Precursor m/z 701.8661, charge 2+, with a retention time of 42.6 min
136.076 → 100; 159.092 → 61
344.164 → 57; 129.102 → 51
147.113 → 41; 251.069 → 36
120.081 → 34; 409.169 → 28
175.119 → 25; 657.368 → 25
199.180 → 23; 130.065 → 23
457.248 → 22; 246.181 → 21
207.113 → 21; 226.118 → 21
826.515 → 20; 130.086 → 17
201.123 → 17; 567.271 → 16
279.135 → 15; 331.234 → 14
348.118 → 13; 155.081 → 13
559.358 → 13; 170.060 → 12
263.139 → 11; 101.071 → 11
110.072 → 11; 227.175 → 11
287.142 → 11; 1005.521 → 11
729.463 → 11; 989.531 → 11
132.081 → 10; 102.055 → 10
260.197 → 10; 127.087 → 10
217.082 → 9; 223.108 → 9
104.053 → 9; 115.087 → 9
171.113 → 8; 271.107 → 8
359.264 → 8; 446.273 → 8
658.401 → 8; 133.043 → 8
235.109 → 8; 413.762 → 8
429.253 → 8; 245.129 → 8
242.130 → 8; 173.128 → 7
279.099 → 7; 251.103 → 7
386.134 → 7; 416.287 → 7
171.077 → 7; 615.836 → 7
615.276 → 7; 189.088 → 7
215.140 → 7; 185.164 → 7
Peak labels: 102.055: E immonium | 129.102: y(1)-18 | 130.086: y(1)-17 | 147.113: y(1) | 159.092: W immonium | 260.197: y(2) | 331.234: y(3) | 658.401: y(6)
Potential peptides:
1. WTDENVDLVALK: very likely, 90%
Calculated monoisotopic mass: 1401.7140 Da
Precursor mass error: +2.6 ppm
Explained intensity: 20%
Backbone bonds with an ion: 4 of 11
Precursor neutral mass: 1401.718 Da

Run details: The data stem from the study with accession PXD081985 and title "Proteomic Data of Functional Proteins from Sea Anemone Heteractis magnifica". Proteins of the sea anemone Heteractis magnifica tentacle and column were profiled by integrating transcriptome and shotgun proteomics to catalogue venom and functional protein families. This deposit holds tissue proteome runs; the tissues were compared descriptively. The proteins were cleaved with trypsin. The fragmentation method was HCD, and the measurements were made on Q Exactive.